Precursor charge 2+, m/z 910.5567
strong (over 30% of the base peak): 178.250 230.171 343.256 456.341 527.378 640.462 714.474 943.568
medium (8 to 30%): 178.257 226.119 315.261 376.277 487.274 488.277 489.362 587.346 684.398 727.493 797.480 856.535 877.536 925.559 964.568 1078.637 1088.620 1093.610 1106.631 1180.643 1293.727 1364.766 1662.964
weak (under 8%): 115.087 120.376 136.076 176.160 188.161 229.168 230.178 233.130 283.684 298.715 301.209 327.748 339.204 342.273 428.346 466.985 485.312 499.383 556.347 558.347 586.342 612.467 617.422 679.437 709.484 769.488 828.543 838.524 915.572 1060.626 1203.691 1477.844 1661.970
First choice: (tmt)-LLAISESYPQLK(tmt)
Match probability: 0.99
Other possibilities: none close
Mods: a TMT 6/10/11-plex tag on the N-terminus and a TMT 6/10/11-plex tag on K12
Calculated monoisotopic mass: 1819.0861 Da
Mass error: +7.0 ppm
Intensity explained: 78%
Bonds covered: 11 of 11
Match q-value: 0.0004
Source protein: LemA family protein (Dhaf_0874, B8FX51)
Position in protein: 101-112
Neutral mass: 1819.099 Da
Assigned peaks: {"376.277": "y1", "489.362": "y2", "617.422": "y3", "714.474": "y4", "877.536": "y5", "964.568": "y6", "1093.610": "y7", "1180.643": "y8", "1293.727": "y9", "1364.766": "y10", "1477.844": "y11", "343.256": "b1", "456.341": "b2", "527.378": "b3", "640.462": "b4", "727.493": "b5", "856.535": "b6", "943.568": "b7", "1106.631": "b8", "1203.691": "b9", "709.484": "b5-18", "838.524": "b6-18", "925.559": "b7-18", "1088.620": "b8-18", "315.261": "a1", "428.346": "a2", "499.383": "a3", "612.467": "a4", "828.543": "a6", "915.572": "a7", "1078.637": "a8", "226.119": "internal PQ", "339.204": "internal PQL", "136.076": "imm(Y)", "230.171": "intact tag"}

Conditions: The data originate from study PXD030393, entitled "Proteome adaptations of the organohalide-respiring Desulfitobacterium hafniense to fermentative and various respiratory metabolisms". Species of origin: Desulfitobacterium hafniense DCB-2. The sample: strain: DCB-2; material: cells; extract: OFF-Gel peptide fraction; fraction: 06. The digestion used trypsin. Instrument = Orbitrap Fusion Lumos; fragmentation = HCD.